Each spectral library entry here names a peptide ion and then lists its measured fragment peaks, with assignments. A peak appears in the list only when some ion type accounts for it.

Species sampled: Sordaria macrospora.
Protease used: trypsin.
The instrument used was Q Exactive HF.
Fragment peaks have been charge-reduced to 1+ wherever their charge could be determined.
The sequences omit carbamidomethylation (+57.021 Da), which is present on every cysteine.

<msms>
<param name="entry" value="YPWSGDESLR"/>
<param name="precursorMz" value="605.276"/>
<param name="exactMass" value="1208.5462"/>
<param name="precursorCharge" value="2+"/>
<Mz>1046.492 949.441 763.360 676.327 233.129 261.125 175.120 514.746 302.100 447.204 504.280</Mz>
<I>100 74 72 31 20 16 16 7 6 5 5</I>
<label>"y9" "y8" "y7" "y6" "a2" "b2" "y1" "y9-H2O 2+" "int(GDE)" "b3" "y4"</label>
</msms>
Confidence in the match: 90%

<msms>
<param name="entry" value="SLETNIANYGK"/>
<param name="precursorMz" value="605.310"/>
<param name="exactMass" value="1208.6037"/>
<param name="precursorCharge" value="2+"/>
<Mz>173.129 201.124 552.279 880.456 86.097 1009.499 367.198 481.242 204.135 147.113 129.102 665.365 136.076 183.113 84.081 213.087 779.403 200.139 991.473 84.045 216.098 330.166 102.056 228.136 413.205 130.086 231.098 187.108 87.056 215.139 762.380 464.215 458.224 535.247 186.124 243.133 299.171 658.336 186.089</Mz>
<I>100 33 32 23 22 19 13 13 12 11 10 9 9 9 8 8 7 7 6 6 6 5 5 5 3 3 2 2 2 2 2 2 2 2 2 2 1 1 1</I>
<label>"a2" "b2" "y5" "y8" "imm L/I" "y9" "y3" "y4" "y2" "y1" "y1-H2O" "y6" "imm Y" "b2-H2O" "imm K-NH3" "int(ET-H2O)" "y7" "int(NI-CO)" "y9-H2O" "imm E-H2O" "int(TN)" "b3" "imm E" "int(NI)" "b4-H2O" "y1-NH3" "int(ET)" "y2-NH3" "imm N" "int(LE-CO)" "y7-NH3" "y4-NH3" "int(LETN)" "y5-NH3" "y2-H2O" "int(LE)" "int(NIA)" "b6" "int(AN)"</label>
</msms>
Confidence in the match: 99%

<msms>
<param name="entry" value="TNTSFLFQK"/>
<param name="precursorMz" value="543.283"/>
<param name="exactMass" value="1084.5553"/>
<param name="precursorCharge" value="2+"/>
<Mz>86.097 120.081 216.098 422.240 870.476 147.113 769.426 682.394 535.327 129.103 258.145 275.172 257.160 199.072 84.046 130.087 84.082 318.145 348.191 101.072 87.056 330.182 484.251 188.103 483.757 336.157 449.242 198.088</Mz>
<I>100 47 37 28 25 21 19 17 16 16 15 14 12 12 11 11 11 8 8 7 7 6 6 6 5 5 3 3</I>
<label>"imm L/I" "imm F" "b2" "y3" "y7" "y1" "y6" "y5" "y4" "y1-H2O" "y2-NH3" "y2" "y2-H2O" "b2-NH3" "imm Q-NH3" "y1-NH3" "imm K-NH3" "int(TSF-H2O)" "int(SFL)" "imm Q" "imm N" "int(SFL-H2O)" "y8-NH3 2+" "a2" "y8-H2O 2+" "int(TSF)" "int(TSFL)" "b2-H2O"</label>
</msms>
Confidence in the match: 99%

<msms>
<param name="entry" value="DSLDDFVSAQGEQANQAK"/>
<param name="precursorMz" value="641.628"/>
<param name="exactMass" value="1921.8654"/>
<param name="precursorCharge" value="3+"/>
<Mz>845.413 531.290 659.348 1131.538 956.444 460.253 378.130 298.139 955.460 788.391 175.071 973.465 159.077 431.180 203.066 263.102 344.145 693.267 218.150 147.113 828.384 235.108 201.123 169.097 675.264 1114.518 443.227 546.207 477.198 297.119 200.104 1044.497 413.168 287.135 329.182 792.346 315.130 316.150 528.192 346.207 229.119 861.364 185.055 231.062 187.071 187.108 362.169 243.109 487.236 514.267 827.392 141.066</Mz>
<I>100 39 34 29 26 24 22 22 21 20 19 18 17 17 17 16 15 14 13 12 12 11 11 10 9 9 9 9 8 8 8 8 8 8 7 7 7 7 7 6 6 6 6 6 6 3 3 3 3 3 3 3</I>
<label>"y8" "y5" "y6" "y11" "y9-NH3" "y4" "int(DDF)" "b3-H2O" "y9-H2O" "y7" "a2" "y9" "int(SA)" "b4" "b2" "int(DF)" "int(LDD)" "b6" "y2" "y1" "y8-NH3" "int(DF-CO)" "y2-NH3" "int(VS-H2O)" "b6-H2O" "y11-NH3" "y4-NH3" "b5" "int(DDFV)" "int(QGE-H2O)" "int(AQ)" "y10" "b4-H2O" "int(SAQ)" "y3-NH3" "b7" "int(QGE)" "b3" "b5-H2O" "y3" "int(LD)" "b8-H2O" "b2-H2O" "int(DD)" "int(GE)" "int(VS)" "int(DFV)" "int(NQ)" "y9 2+" "y5-NH3" "y8-H2O" "int(SA-H2O)"</label>
</msms>
Confidence in the match: 99%

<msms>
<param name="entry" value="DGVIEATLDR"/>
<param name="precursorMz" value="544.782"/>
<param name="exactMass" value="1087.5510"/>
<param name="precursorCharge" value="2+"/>
<Mz>86.097 704.357 817.443 272.124 575.315 175.119 244.129 504.279 173.056 84.045 535.780 158.093 102.055 403.230 88.040 342.203</Mz>
<I>100 78 72 54 38 33 16 13 9 4 3 3 3 3 3 2</I>
<label>"imm L/I" "y6" "y7" "b3" "y5" "y1" "a3" "y4" "b2" "imm E-H2O" "p-H2O 2+" "y1-NH3" "imm E" "y3" "a1" "int(VIE)"</label>
</msms>
Confidence in the match: 99%